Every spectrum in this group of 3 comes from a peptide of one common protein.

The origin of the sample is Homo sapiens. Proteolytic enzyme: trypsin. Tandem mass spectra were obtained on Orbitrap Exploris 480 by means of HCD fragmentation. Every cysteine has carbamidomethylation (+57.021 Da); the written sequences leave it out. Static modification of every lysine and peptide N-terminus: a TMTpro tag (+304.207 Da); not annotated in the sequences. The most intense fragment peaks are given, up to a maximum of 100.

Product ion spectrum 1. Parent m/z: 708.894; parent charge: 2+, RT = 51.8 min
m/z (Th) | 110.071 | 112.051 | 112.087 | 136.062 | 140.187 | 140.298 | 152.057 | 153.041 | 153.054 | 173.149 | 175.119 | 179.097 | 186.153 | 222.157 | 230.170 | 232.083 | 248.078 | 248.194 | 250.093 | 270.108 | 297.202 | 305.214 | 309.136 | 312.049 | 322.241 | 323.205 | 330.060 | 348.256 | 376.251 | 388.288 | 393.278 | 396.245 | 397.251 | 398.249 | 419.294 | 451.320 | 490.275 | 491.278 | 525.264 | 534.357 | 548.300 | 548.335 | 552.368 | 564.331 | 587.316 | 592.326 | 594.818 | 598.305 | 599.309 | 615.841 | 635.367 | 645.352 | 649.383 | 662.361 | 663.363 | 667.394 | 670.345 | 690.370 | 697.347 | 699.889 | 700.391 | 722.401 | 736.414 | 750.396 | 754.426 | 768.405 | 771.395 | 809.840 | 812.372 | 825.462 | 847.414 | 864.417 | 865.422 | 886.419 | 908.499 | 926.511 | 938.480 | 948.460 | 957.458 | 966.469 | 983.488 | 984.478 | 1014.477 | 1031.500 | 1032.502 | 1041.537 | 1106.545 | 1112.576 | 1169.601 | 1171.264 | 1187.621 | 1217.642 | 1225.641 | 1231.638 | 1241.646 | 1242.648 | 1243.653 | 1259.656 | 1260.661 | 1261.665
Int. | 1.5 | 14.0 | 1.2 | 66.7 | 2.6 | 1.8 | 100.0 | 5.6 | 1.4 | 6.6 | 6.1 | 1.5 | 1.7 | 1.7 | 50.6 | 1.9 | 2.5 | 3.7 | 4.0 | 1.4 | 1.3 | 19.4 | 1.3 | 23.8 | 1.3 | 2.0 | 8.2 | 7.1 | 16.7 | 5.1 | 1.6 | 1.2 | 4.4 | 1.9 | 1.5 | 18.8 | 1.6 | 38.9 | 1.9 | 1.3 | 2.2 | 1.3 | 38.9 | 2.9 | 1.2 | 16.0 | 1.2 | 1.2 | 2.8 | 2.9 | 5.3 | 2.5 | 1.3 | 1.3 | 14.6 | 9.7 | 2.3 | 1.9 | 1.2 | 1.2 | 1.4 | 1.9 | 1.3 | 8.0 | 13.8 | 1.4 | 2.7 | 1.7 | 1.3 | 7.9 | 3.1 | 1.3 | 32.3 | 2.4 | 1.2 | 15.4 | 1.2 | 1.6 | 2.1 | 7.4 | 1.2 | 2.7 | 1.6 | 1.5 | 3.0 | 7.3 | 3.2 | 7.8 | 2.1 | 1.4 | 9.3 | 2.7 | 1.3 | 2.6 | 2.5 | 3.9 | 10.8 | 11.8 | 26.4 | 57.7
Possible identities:
  ADTASDTK (0.99)
Peak assignments: {"305.214": "whole tag", "348.256": "a1", "376.251": "b1", "451.320": "y1", "491.278": "b2", "534.357": "y2-H2O", "552.368": "y2", "564.331": "a3", "592.326": "b3", "635.367": "a4", "645.352": "b4-H2O", "649.383": "y3-H2O", "663.363": "b4", "667.394": "y3", "699.889": "p-H2O 2+", "700.391": "p-H2O 2+ isotope", "722.401": "a5", "736.414": "y4-H2O", "750.396": "b5", "754.426": "y4", "825.462": "y5", "847.414": "b6-H2O", "865.422": "b6", "908.499": "y6-H2O", "926.511": "y6", "938.480": "a7", "948.460": "b7-H2O", "966.469": "b7", "1041.537": "y7"}

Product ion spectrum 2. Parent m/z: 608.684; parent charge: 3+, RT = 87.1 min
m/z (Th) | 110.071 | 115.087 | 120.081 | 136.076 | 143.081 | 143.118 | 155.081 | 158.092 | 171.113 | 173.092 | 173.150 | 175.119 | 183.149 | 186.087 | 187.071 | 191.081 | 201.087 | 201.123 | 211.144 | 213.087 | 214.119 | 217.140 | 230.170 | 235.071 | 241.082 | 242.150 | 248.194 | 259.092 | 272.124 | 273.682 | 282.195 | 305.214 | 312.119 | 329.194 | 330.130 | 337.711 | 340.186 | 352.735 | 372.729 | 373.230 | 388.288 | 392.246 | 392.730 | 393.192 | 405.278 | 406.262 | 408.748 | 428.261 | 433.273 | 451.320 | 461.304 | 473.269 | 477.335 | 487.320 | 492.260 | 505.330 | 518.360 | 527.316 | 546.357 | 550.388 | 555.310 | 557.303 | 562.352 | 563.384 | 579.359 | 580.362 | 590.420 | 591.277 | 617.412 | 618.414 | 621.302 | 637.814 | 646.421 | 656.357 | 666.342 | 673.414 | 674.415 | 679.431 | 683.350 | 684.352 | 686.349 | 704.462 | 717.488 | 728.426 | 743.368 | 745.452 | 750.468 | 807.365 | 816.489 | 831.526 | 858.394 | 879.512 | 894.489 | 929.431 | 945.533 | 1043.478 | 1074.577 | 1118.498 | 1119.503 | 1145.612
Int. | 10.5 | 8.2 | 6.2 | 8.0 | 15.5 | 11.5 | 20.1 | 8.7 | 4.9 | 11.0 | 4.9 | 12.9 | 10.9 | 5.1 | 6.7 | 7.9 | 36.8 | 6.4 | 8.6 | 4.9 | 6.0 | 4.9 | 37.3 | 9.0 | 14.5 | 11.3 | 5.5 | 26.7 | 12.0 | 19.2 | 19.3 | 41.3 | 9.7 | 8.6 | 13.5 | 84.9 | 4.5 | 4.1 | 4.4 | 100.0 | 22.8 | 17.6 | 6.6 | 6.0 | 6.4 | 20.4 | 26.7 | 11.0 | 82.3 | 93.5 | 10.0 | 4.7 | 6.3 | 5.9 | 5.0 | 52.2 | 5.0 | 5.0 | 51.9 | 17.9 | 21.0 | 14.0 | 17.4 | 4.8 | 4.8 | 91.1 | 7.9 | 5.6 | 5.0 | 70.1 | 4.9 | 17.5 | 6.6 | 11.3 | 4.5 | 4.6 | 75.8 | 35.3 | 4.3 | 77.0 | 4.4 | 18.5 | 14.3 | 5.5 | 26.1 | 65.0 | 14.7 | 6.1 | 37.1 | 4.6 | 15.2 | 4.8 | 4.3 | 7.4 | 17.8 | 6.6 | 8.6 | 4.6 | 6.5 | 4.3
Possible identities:
  QLQAAEEAVEK (0.99)
Peak assignments: {"272.124": "int AAE", "305.214": "whole tag", "312.119": "int AEE-H2O", "330.130": "int AEE", "405.278": "a1", "433.273": "b1", "451.320": "y1", "518.360": "a2", "546.357": "b2", "562.352": "y2-H2O", "580.362": "y2", "646.421": "a3", "674.415": "b3", "679.431": "y3", "728.426": "b4-NH3", "745.452": "b4", "750.468": "y4", "816.489": "b5", "879.512": "y5", "945.533": "b6", "1074.577": "b7", "1145.612": "b8"}

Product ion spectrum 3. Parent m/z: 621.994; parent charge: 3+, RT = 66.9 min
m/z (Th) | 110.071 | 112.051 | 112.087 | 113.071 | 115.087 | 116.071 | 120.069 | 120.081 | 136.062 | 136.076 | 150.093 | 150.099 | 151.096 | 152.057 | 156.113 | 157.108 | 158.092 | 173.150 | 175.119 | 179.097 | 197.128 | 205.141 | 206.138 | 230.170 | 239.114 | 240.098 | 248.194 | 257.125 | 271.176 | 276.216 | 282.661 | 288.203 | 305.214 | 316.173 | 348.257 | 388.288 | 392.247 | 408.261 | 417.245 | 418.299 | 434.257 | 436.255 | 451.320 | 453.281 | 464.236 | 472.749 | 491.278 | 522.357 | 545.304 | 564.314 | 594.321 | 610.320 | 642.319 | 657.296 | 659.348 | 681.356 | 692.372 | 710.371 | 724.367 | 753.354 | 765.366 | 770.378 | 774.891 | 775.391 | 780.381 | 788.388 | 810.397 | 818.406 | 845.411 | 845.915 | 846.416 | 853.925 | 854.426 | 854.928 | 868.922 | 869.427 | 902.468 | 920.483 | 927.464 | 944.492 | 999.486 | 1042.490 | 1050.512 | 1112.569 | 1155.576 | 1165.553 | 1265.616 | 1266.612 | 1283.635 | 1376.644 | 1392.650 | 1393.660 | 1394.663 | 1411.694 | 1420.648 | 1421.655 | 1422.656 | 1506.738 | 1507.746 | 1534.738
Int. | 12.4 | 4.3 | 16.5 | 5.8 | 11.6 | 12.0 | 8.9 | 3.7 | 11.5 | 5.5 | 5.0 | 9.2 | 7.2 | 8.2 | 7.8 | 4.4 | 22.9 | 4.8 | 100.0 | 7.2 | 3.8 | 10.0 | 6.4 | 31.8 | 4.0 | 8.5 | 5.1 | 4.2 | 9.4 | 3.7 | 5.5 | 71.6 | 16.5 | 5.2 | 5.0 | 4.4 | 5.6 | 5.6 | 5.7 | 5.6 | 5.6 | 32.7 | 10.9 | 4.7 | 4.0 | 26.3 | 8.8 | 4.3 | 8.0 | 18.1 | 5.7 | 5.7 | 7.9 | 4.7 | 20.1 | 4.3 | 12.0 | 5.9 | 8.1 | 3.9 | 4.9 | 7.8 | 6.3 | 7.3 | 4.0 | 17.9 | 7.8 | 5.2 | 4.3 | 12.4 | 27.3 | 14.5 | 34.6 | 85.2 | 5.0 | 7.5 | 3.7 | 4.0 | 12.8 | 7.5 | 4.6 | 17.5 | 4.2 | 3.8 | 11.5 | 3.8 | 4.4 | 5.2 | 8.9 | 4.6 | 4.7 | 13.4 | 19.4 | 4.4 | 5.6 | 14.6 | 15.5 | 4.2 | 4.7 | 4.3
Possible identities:
  MQQLDRENQELR (0.99)
Peak assignments: {"112.087": "imm R-NH3", "157.108": "y1-H2O", "158.092": "y1-NH3", "175.119": "y1", "257.125": "int QQ", "271.176": "y2-NH3", "288.203": "y2", "305.214": "whole tag", "408.261": "a1", "417.245": "y3", "436.255": "b1", "464.236": "y7-NH3 2+", "472.749": "y7 2+", "545.304": "y4", "564.314": "b2", "642.319": "y5-NH3", "659.348": "y5", "692.372": "b3", "724.367": "b9 2+", "770.378": "y6-H2O", "780.381": "b10-NH3 2+", "788.388": "y6", "902.468": "b5-H2O", "920.483": "b5", "927.464": "y7-NH3", "944.492": "y7", "1042.490": "y8-NH3", "1155.576": "y9-NH3", "1283.635": "y10-NH3", "1411.694": "y11-NH3"}

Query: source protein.
FYVE and coiled-coil domain-containing protein 1 (FYCO1, Q9BQS8).

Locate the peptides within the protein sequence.
MQQLDRENQELR (253-264), ADTASDTK (379-386), QLQAAEEAVEK (1038-1048).

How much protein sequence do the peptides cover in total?
2% of the protein: 31 of 1478 residues.